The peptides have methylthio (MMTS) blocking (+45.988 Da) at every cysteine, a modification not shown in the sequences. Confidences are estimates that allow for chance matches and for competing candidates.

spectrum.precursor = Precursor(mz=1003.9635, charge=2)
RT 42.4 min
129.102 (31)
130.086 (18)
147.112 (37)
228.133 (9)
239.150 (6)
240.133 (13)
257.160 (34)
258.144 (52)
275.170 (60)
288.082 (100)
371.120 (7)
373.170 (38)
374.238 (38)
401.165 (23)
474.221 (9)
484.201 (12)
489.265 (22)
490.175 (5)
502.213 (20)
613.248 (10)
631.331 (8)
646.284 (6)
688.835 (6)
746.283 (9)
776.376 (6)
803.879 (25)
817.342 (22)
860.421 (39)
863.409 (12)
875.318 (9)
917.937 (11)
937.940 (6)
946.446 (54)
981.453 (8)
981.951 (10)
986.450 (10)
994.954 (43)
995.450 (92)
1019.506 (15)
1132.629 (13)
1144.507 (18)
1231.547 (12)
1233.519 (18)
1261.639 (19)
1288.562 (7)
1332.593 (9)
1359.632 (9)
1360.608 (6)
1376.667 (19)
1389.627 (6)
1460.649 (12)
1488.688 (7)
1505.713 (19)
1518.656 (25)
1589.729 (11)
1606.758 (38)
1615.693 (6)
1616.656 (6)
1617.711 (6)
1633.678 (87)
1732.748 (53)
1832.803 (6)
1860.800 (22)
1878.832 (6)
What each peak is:
147.112: y1
275.170: y2
374.238: y3
489.265: y4
776.376: y7
863.409: y8
1019.506: y9
1261.639: y11
1376.667: y12
688.835: y12(2+)
1505.713: y13
1606.758: y14
803.879: y14(2+)
860.421: y15(2+)
917.937: y16(2+)
946.446: y17(2+)
288.082: b3
401.165: b4
502.213: b5
746.283: b7
875.318: b8
1144.507: b10
1231.547: b11
1288.562: b12
1518.656: b14
1633.678: b15
817.342: b15(2+)
1732.748: b16
1860.800: b17
129.102: y1-H2O
130.086: y1-NH3
257.160: y2-H2O
258.144: y2-NH3
1359.632: y12-NH3
1488.688: y13-NH3
1589.729: y14-NH3
937.940: y17-NH3(2+)
484.201: b5-H2O
613.248: b6-H2O
1616.656: b15-NH3
373.170: a4
474.221: a5
1832.803: a17
994.954: precursor-H2O(2+)
995.450: precursor-NH3(2+)
228.133: internal-VQ
Peptide candidates:
* N[+0.9840]GDITEDELRSGTEDVQK, probability 99%
Mods: deamidation on N1
Theoretical neutral mass: 2005.9076 Da
Backbone bonds with an ion: 16 of 17
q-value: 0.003

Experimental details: Proteins were subjected to digestion with trypsin. Acquired with HCD fragmentation.